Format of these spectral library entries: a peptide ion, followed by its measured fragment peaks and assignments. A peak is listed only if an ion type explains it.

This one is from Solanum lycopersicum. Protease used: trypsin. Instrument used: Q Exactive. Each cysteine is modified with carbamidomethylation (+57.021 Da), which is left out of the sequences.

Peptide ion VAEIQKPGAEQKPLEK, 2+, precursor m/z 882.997
129.102:18 [y1-H2O]
171.112:17 [b2]
242.149:7 [internal IQ]
276.154:5 [y2]
300.155:47 [b3]
371.193:5 [internal EIQ]
385.246:5 [a4]
413.239:7 [b4]
486.292:33 [y4]
541.297:6 [b5]
611.315:23 [internal PGAEQK]
614.388:8 [y5]
733.424:6 [y13(2+)]
1096.596:100 [y10]
1224.694:9 [y11]
1279.699:6 [b12]
Certainty: high

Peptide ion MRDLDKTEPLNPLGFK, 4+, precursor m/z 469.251
120.081:58 [Imm-F]
129.102:79 [y1-H2O]
130.086:33 [y1-NH3]
147.113:77 [y1]
183.149:100 [internal PL-CO]
211.145:45 [internal PL]
231.098:12 [internal TE]
268.167:34 [internal PLG]
281.174:47 [y5(2+)]
294.181:16 [y2]
351.202:89 [y3]
403.178:13 [b3]
464.286:42 [y4]
495.240:60 [b8(2+)]
543.767:33 [b9(2+)]
561.339:100 [y5]
600.311:29 [b10(2+)]
631.288:74 [b5]
648.315:30 [b11-H2O(2+)]
675.378:10 [y6]
759.384:27 [b6]
989.478:33 [b8]
Certainty: high

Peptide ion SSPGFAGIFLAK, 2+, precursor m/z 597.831
120.081:76 [Imm-F]
127.086:10 [internal PG-CO]
129.066:8 [internal AG]
129.102:34 [y1-H2O]
130.087:10 [y1-NH3]
147.077:38 [a2]
147.113:31 [y1]
155.082:86 [internal PG]
175.072:12 [b2]
218.150:29 [y2]
242.150:11 [internal AGI]
302.150:16 [internal PGF]
331.233:16 [y3]
389.218:15 [internal FAGI]
478.302:34 [y4]
510.796:50 [y10(2+)]
648.409:45 [y6]
719.453:54 [y7]
866.510:30 [y8]
923.534:100 [y9]
1020.592:17 [y10]
Certainty: high

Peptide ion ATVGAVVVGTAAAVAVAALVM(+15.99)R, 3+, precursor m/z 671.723
143.118:24 [internal AV-CO]
145.097:14 [a2]
155.081:8 [b2-H2O]
171.113:27 [internal AV]
173.092:27 [b2]
175.119:20 [y1]
228.135:16 [internal VGA]
242.151:21 [internal AAV]
254.149:41 [b3-H2O]
301.151:14 [internal GTAA]
311.171:9 [b4-H2O]
327.203:23 [internal VGAV]
329.183:18 [b4]
357.225:22 [y3-CH4SO]
382.209:34 [b5-H2O]
400.220:26 [b5]
421.222:40 [y3]
470.309:27 [y4-CH4SO]
481.276:45 [b6-H2O]
499.288:64 [b6]
534.305:45 [y4]
541.346:58 [y5-CH4SO]
580.344:27 [b7-H2O]
598.352:26 [b7]
605.346:74 [y5]
612.383:88 [y6-CH4SO]
676.381:100 [y6]
679.418:15 [b8-H2O]
711.452:59 [y7-CH4SO]
754.441:9 [b9]
775.448:74 [y7]
782.487:92 [y8-CH4SO]
837.483:9 [b10-H2O]
846.487:79 [y8]
881.552:28 [y9-CH4SO]
908.525:23 [b11-H2O]
945.550:34 [y9]
952.598:19 [y10-CH4SO]
979.559:15 [b12-H2O]
997.567:20 [b12]
1016.597:16 [y10]
1050.604:15 [b13-H2O]
1068.612:17 [b13]
1087.639:14 [y11]
1316.732:9 [y14]
Certainty: high

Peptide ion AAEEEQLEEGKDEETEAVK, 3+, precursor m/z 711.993
115.087:100 [a2]
129.102:42 [y1-H2O]
143.082:97 [b2]
147.113:57 [y1]
201.087:10 [internal AE]
240.098:10 [internal EQ-H2O]
241.083:13 [internal EE-H2O]
246.181:11 [y2]
258.108:13 [internal EQ]
259.093:11 [internal EE]
272.124:9 [b3]
317.217:10 [y3]
553.272:10 [y10(2+)]
682.314:15 [y12(2+)]
738.860:29 [y13(2+)]
794.373:38 [y14-NH3(2+)]
858.900:11 [y15-NH3(2+)]
920.423:18 [y8]
931.927:36 [y16(2+)]
932.432:50 [y16(2+) isotope]
987.937:12 [y17-NH3(2+)]
996.450:31 [y17(2+)]
1105.529:15 [y10]
1234.580:14 [y11]
Certainty: high